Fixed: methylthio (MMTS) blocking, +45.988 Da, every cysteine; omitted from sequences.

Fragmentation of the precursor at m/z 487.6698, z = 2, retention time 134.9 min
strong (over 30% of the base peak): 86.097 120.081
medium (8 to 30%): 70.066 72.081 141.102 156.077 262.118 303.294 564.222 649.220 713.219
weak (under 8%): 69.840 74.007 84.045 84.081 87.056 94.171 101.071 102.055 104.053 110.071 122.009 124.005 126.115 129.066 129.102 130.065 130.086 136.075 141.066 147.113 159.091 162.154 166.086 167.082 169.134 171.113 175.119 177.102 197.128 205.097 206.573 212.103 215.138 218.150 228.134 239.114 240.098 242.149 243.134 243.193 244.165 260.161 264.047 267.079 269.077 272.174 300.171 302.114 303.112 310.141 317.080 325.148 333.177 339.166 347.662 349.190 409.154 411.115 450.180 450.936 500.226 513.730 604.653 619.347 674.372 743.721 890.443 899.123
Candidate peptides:
- GGFCNFM[+15.9949]H	99%
Modifications: oxidation on M7
Molecular formula: C41H55N11O11S3
Calculated mass: 973.3245 Da
Precursor error: +0.6 ppm
Bond coverage: 5 of 7
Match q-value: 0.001
Measured neutral mass: 973.325 Da
Annotation: a2 (87.056); M immonium (104.053); H immonium (110.071); F immonium (120.081); y1 (156.077); y2-CH4SO (239.114); b3 (262.118); y2 (303.112); NFM[+15.9949] internal (409.154); b4 (411.115); y3 (450.180); y4-CH4SO (500.226); y4 (564.222); y5-CH4SO (649.220); y5 (713.219)

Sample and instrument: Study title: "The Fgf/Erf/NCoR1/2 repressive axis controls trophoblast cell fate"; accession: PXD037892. The sample was taken from Mus musculus. Sample details: strain: TSGFP trophoblast stem cell line; material: trophoblast stem cells; genotype: Tbl1x-3xFlag overexpression; treatment: PD0325901; dose: 3 µM; extract: anti-FLAG co-immunoprecipitation of nuclear extract, on-bead digest; method: Q Exactive HF. The enzyme used for digestion was trypsin. Which fragmentation method? HCD.